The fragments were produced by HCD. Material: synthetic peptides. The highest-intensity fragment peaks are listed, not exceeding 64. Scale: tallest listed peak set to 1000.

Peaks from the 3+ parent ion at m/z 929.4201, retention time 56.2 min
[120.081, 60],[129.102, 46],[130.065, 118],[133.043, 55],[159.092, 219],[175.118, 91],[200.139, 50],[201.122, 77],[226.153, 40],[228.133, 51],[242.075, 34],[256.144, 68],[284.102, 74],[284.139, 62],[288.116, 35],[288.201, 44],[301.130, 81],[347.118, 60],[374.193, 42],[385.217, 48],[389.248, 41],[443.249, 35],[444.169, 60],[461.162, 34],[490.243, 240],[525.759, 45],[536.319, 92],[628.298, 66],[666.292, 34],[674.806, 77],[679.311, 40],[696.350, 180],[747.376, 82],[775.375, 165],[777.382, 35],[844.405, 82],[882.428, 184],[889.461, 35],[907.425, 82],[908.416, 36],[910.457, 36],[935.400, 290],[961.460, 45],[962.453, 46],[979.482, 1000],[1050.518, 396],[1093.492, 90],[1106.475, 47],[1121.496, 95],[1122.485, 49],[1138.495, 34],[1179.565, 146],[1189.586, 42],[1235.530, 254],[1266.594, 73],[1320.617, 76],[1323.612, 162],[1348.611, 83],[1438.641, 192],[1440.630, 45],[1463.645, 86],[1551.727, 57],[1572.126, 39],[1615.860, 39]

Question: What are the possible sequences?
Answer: DLRENFC(cam)WNLDGSEAPWC(cam)FTLR (near certain, 99%)

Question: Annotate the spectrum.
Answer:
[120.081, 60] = imm. F,[129.102, 46] = none,[130.065, 118] = none,[133.043, 55] = imm. C(cam),[159.092, 219] = imm. W,[175.118, 91] = y1,[200.139, 50] = NL-CO internal,[201.122, 77] = a2,[226.153, 40] = none,[228.133, 51] = NL internal,[242.075, 34] = none,[256.144, 68] = PW-CO internal,[284.102, 74] = none,[284.139, 62] = PW internal,[288.116, 35] = none,[288.201, 44] = y2,[301.130, 81] = WN internal,[347.118, 60] = C(cam)W internal,[374.193, 42] = none,[385.217, 48] = b3,[389.248, 41] = y3,[443.249, 35] = none,[444.169, 60] = PWC(cam) internal,[461.162, 34] = C(cam)WN internal,[490.243, 240] = y7²⁺,[525.759, 45] = y8²⁺,[536.319, 92] = y4,[628.298, 66] = b5,[666.292, 34] = b10-NH3²⁺,[674.806, 77] = b10²⁺,[679.311, 40] = y5-NH3,[696.350, 180] = y5,[747.376, 82] = a6,[775.375, 165] = b6,[777.382, 35] = none,[844.405, 82] = none,[882.428, 184] = y6,[889.461, 35] = none,[907.425, 82] = none,[908.416, 36] = none,[910.457, 36] = none,[935.400, 290] = b7,[961.460, 45] = y7-H2O,[962.453, 46] = y7-NH3,[979.482, 1000] = y7,[1050.518, 396] = y8,[1093.492, 90] = a8,[1106.475, 47] = none,[1121.496, 95] = b8,[1122.485, 49] = none,[1138.495, 34] = none,[1179.565, 146] = y9,[1189.586, 42] = none,[1235.530, 254] = b9,[1266.594, 73] = y10,[1320.617, 76] = a10,[1323.612, 162] = y11,[1348.611, 83] = b10,[1438.641, 192] = y12,[1440.630, 45] = none,[1463.645, 86] = b11,[1551.727, 57] = y13,[1572.126, 39] = none,[1615.860, 39] = none

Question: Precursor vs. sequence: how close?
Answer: Expected m/z 929.4198; deviation +0.3 ppm.

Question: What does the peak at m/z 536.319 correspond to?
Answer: You are looking at y4 at m/z 536.319, which corresponds to the last 4 residues (FTLR), charge 1+.

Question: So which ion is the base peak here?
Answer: m/z 979.482 is due to y7, that is, the last 7 residues (PWCFTLR), charge 1+.